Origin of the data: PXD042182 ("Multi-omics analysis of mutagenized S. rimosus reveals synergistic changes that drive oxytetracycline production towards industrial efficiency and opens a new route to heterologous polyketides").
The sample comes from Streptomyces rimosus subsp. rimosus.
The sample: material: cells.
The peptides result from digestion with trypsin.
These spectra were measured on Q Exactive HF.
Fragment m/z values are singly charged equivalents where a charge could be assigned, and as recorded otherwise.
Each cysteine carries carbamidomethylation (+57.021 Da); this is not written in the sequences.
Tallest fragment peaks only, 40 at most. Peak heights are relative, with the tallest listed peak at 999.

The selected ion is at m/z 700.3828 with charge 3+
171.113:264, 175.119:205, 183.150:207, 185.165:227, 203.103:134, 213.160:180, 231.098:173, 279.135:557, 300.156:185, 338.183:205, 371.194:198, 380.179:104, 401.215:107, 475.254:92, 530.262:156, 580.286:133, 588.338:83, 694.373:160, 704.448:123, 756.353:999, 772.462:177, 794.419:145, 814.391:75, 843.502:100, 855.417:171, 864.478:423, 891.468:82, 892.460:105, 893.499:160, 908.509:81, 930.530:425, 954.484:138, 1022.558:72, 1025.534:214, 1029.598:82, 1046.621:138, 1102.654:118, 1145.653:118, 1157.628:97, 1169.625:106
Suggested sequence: AVLLHAVCPIAVVPEEPER
Estimated probability: 99%
Chemical formula: C94H155N25O27S | Calculated mass: 2098.1245 Da | Precursor error: +1.0 ppm | Share of listed intensity explained: 46% | Bond coverage: 10 of 18 | Source protein: Universal stress protein (SRIMR7_28480, A0ABY3Z7H1) | Location: 284-302 | Peptide ends: one end was not made by the enzyme | Order not fixed by the main ion series: A1-V2, L3-V7, P9-I10, P14-E15, P17-E18
Identified fragments: 171.113 b2 | 175.119 y1 | 185.165 int. VL-CO | 213.160 int. VL | 401.215 y3 | 530.262 y4 | 694.373 p-H2O^3 | 704.448 b7 | 756.353 y6 | 855.417 y7 | 864.478 b8 | 954.484 y8 | 1025.534 y9 | 1145.653 b11